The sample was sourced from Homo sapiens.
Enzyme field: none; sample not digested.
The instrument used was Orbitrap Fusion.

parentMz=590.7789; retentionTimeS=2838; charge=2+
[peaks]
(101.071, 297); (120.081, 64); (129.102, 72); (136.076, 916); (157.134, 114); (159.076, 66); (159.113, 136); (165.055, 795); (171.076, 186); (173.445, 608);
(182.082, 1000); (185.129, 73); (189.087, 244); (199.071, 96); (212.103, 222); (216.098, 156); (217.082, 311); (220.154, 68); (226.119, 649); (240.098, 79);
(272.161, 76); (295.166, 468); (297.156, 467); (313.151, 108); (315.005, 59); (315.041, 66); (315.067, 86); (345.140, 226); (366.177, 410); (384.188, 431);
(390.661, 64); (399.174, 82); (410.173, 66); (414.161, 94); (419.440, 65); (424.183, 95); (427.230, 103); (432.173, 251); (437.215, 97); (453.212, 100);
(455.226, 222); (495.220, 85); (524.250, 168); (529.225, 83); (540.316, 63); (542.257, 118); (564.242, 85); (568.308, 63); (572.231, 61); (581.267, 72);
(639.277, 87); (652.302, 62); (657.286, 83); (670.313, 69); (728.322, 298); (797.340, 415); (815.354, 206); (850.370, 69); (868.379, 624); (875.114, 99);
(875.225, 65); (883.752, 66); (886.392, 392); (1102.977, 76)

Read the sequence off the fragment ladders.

The precursor at m/z 590.7789 with charge 2+ has a neutral mass of 1179.543 Da.

The b series goes from the N-terminus, and its starting value is a proton (1.007):
b2 217.082: +216.075 = a gap, perhaps C + L/I, or D + T, or E + S
b3 345.140: +128.058 = Q
b4 432.173: +87.033 = S
b5 529.225: +97.052 = P
b6 657.286: +128.061 = Q
b7 728.322: +71.036 = A
b8 815.354: +87.032 = S
b9 886.392: +71.038 = A
Step from the last b ion to MH+ less water: 276.15 = a gap, perhaps L/I + Y

Together the steps give (216.075 Da)QSPQASA(276.15 Da), with each open stretch written as its mass.

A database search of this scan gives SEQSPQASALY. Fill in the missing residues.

216.075 Da is SE, whose residues add up to 216.075.
276.15 Da is LY, whose residues add up to 276.147.
Its calculated mass is 1179.541 Da, and the precursor gives 1179.543.

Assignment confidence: confident
Annotated peaks: immonium Q 101.071, immonium Y 136.076, internal-AL-CO 157.134, internal-AS 159.076, y1 182.082, internal-AL 185.129, a2 189.087, b2-H2O 199.071, internal-QS 216.098, b2 217.082, internal-PQ 226.119, internal-SAL 272.161, y2 295.166, internal-PQA 297.156, internal-QSP 313.151, b3 345.140, internal-SPQA 384.188, b4-H2O 414.161, b4 432.173, internal-PQASA 455.226, b5 529.225, internal-PQASAL 568.308, b6-H2O 639.277, b6 657.286, b7 728.322, b8-H2O 797.340, b8 815.354, b9-H2O 868.379, b9 886.392